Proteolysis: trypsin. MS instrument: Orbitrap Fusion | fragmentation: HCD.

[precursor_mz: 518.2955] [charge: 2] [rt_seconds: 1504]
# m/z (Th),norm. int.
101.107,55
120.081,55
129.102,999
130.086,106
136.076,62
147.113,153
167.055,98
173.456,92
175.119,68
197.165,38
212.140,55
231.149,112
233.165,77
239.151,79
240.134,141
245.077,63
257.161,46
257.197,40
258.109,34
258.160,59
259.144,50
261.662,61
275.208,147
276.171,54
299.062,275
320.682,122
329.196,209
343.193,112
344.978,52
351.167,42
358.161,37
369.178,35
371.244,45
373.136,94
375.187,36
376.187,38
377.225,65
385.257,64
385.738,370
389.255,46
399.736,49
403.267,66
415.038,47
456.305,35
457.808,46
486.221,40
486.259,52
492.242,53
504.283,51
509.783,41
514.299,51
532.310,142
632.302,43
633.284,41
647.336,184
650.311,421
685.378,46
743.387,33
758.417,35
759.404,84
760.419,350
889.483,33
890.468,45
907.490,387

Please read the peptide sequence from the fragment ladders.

For the precursor at m/z 518.2955 in charge state 2+, the neutral mass is 1034.576 Da.

For the y series, read from the C-terminus and start from water plus a proton (19.018):
y1 147.113: +128.095 = K
y2 275.208: +128.095 = K
y3 403.267: +128.059 = Q
y4 532.310: +129.043 = E
y5 647.336: +115.026 = D
y6 760.419: +113.083 = L/I
y7 907.490: +147.071 = F
Remainder from the last y ion to MH+: 128.09 = K

Reading from the N-terminal end, the b series starts at a proton (1.007):
b2 276.171: +275.164 = a gap (could be F + K, in either order)
b3 389.255: +113.084 = L/I
b4 504.283: +115.028 = D
b 889.483: +385.200 = an unassigned stretch
From the last b ion to the whole peptide (MH+, less water): 128.09 = K

The assignment is KFIDEQKK, and calculation gives its mass as 1034.576 Da. The ladders do not distinguish L from I.

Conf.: 99%
Annotated peaks: 101.107: a1+ | 120.081: imm(F) | 129.102: y1-H2O+ | 130.086: y1-NH3+ | 147.113: y1+ | 257.197: y2-H2O+ | 258.160: b2-H2O+ | 259.144: b2-NH3+ | 275.208: y2+ | 276.171: b2+ | 358.161: internal IDE | 371.244: b3-H2O+ | 373.136: internal DEQ | 376.187: internal FID | 385.257: y3-H2O+ | 389.255: b3+ | 403.267: y3+ | 486.221: internal IDEQ | 504.283: b4+ | 509.783: precursor-NH3++ | 514.299: y4-H2O+ | 532.310: y4+ | 647.336: y5+ | 760.419: y6+ | 889.483: b7+ | 890.468: y7-NH3+ | 907.490: y7+